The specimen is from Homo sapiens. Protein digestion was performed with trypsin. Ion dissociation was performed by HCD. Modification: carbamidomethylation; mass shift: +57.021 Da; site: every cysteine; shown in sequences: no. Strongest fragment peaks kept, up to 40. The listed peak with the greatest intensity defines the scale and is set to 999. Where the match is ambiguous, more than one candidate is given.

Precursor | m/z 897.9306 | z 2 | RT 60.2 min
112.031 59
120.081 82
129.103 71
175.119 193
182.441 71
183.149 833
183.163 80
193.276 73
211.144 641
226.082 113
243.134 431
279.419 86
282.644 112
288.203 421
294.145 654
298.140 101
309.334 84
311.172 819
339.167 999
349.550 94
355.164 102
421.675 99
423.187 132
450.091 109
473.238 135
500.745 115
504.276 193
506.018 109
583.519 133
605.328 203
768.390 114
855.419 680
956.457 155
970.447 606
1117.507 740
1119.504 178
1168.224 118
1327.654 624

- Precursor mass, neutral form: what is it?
  Subtract 1.00728 from the m/z and multiply the result by 2: 1793.847 Da.

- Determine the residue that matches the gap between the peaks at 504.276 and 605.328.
  The spacing of 101.052 matches threonine (T), whose residue mass is 101.048.

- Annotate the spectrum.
  120.081: immonium F | 175.119: y1 | 183.149: int PL-CO | 211.144: int PL | 226.082: b2 | 243.134: int LE | 288.203: y2 | 311.172: a3 | 339.167: b3 | 473.238: int PLFD | 504.276: y4 | 605.328: y5 | 768.390: y6 | 855.419: y7 | 970.447: y8 | 1117.507: y9 | 1327.654: y11

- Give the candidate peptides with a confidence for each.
  [Gln->pyro-Glu]-QNLEPLFDSYTSELR, confident, 99%